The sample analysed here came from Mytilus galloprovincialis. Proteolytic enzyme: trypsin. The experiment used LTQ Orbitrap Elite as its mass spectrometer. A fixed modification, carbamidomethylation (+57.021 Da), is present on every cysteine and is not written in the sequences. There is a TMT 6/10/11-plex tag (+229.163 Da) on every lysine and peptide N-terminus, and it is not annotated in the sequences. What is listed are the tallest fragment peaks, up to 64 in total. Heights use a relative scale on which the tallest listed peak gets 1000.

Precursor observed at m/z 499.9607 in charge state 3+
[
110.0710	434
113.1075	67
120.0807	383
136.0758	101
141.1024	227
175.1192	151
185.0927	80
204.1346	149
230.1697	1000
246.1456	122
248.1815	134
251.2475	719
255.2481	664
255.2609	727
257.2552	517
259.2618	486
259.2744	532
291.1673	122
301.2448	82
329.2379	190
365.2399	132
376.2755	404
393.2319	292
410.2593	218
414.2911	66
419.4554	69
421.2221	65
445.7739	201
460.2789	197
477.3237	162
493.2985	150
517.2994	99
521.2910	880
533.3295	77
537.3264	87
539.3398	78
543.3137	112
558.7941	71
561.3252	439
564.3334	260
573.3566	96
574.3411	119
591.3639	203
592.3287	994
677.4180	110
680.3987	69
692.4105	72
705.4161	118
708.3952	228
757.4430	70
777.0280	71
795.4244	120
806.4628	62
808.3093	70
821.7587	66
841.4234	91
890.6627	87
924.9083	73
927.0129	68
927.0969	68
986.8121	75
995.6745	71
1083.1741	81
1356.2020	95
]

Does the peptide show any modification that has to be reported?
None to report.

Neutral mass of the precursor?
Result 1496.860 Da; calc: (m/z − 1.00728) × 3.

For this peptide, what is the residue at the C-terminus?
K, lysine.

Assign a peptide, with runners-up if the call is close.
YQAITTNTK
Est. probability: 0.99

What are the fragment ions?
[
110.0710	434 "none"
113.1075	67 "none"
120.0807	383 "none"
136.0758	101 "imm Y"
141.1024	227 "none"
175.1192	151 "none"
185.0927	80 "none"
204.1346	149 "none"
230.1697	1000 "whole tag"
246.1456	122 "none"
248.1815	134 "none"
251.2475	719 "none"
255.2481	664 "none"
255.2609	727 "none"
257.2552	517 "none"
259.2618	486 "none"
259.2744	532 "none"
291.1673	122 "none"
301.2448	82 "none"
329.2379	190 "none"
365.2399	132 "a1"
376.2755	404 "y1"
393.2319	292 "b1"
410.2593	218 "none"
414.2911	66 "none"
419.4554	69 "none"
421.2221	65 "none"
445.7739	201 "none"
460.2789	197 "none"
477.3237	162 "y2"
493.2985	150 "a2"
517.2994	99 "none"
521.2910	880 "b2"
533.3295	77 "none"
537.3264	87 "none"
539.3398	78 "none"
543.3137	112 "none"
558.7941	71 "none"
561.3252	439 "none"
564.3334	260 "a3"
573.3566	96 "y3-H2O"
574.3411	119 "y3-NH3"
591.3639	203 "y3"
592.3287	994 "b3"
677.4180	110 "a4"
680.3987	69 "none"
692.4105	72 "y4"
705.4161	118 "b4"
708.3952	228 "none"
757.4430	70 "none"
777.0280	71 "none"
795.4244	120 "none"
806.4628	62 "b5"
808.3093	70 "none"
821.7587	66 "none"
841.4234	91 "none"
890.6627	87 "none"
924.9083	73 "none"
927.0129	68 "none"
927.0969	68 "none"
986.8121	75 "none"
995.6745	71 "none"
1083.1741	81 "none"
1356.2020	95 "none"
]

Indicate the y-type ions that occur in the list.
y1, y2, y3 and y4.

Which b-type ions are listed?
b1, b2, b3, b4 and b5.

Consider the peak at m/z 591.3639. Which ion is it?
The ion at m/z 591.3639 is y3, corresponding to the last 3 residues (NTK), charge 1+.